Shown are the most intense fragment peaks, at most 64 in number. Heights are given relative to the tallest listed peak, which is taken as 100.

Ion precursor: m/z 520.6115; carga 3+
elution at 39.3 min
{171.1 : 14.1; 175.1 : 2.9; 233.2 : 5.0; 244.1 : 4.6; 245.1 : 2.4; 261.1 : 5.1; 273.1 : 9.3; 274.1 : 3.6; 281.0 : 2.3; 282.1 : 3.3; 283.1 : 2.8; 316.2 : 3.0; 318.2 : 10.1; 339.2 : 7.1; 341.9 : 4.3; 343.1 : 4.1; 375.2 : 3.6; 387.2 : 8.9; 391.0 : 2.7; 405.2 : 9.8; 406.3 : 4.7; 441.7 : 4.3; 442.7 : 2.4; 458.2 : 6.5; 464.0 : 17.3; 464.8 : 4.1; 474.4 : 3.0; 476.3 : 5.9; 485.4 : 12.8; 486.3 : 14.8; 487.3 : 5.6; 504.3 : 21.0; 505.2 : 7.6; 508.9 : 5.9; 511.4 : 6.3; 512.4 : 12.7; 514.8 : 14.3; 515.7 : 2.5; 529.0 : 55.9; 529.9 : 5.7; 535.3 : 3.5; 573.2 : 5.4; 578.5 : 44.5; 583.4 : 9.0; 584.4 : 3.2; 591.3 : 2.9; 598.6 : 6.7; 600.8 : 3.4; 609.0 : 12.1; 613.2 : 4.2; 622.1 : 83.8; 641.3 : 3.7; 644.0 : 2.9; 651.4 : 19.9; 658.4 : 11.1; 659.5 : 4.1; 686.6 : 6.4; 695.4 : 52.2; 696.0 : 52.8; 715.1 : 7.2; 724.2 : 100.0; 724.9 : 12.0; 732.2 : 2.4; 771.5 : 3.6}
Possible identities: {"IGFSVSSAEVAHTVR": "confident"}
Mass error: +1.5 ppm
Share of listed intensity explained: 65%
Bond coverage: 10 of 14
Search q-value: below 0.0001
Fragment matches: 171.1 = b2 | 175.1 = y1 | 318.2 = b3 | 387.2 = b4-H2O | 405.2 = b4 | 464.0 = y13+++ | 485.4 = y9++ | 486.3 = b5-H2O | 487.3 = b5-H2O isotope | 504.3 = b5 | 505.2 = b5 isotope | 512.4 = y4 | 514.8 = prec-H2O+++ | 529.0 = y10++ | 578.5 = y11++ | 583.4 = y5 | 591.3 = b6 | 622.1 = y12++ | 644.0 = b13++ | 695.4 = y13++ | 724.2 = y14++

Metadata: Biological source: Cutibacterium granulosum DSM 20700. The peptides come from proteins digested with trypsin. The instrument in this experiment was Orbitrap Fusion Lumos; ions were fragmented by CID. Fragment masses are of low resolution, good to about 0.5 m/z.